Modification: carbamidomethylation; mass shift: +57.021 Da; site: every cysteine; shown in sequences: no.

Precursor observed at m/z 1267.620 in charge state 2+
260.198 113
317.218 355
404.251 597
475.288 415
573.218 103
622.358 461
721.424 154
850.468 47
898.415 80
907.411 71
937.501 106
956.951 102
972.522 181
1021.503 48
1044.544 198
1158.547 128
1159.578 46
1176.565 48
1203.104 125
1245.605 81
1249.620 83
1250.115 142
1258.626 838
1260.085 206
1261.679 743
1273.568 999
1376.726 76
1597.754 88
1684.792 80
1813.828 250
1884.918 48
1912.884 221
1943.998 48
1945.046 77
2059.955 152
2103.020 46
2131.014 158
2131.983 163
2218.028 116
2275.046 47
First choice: ESTEGSPSNLRDPNLSEVFASGIK
How sure: 50%
Alternatives: ESTEGSPSNLRDPNLSEVFASGLK (confidence 50%)
Annotated peaks (first sequence): 260.20 [y2], 317.22 [y3], 404.25 [y4], 475.29 [y5], 573.22 [b6-H2O], 622.36 [y6], 721.42 [y7], 850.47 [y8], 898.42 [b17-H2O++], 907.41 [b17++], 937.50 [y9], 956.95 [b18++], 972.52 [y18++], 1044.54 [y20++], 1158.55 [b11], 1159.58 [y22++], 1203.10 [y23++], 1258.63 [precursor-H2O++], 1261.68 [y12], 1273.57 [b12], 1376.73 [y13], 1597.75 [b15], 1684.79 [b16], 1813.83 [b17], 1912.88 [b18], 1944.00 [y18], 2059.96 [b19], 2131.01 [b20], 2218.03 [b21], 2275.05 [b22]

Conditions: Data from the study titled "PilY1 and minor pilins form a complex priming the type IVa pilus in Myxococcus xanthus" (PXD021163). Taxonomy: Myxococcus xanthus DK 1622. Conditions of this sample: strain: DK1622 derivative. Digestion enzyme: trypsin. These spectra were measured on Q Exactive.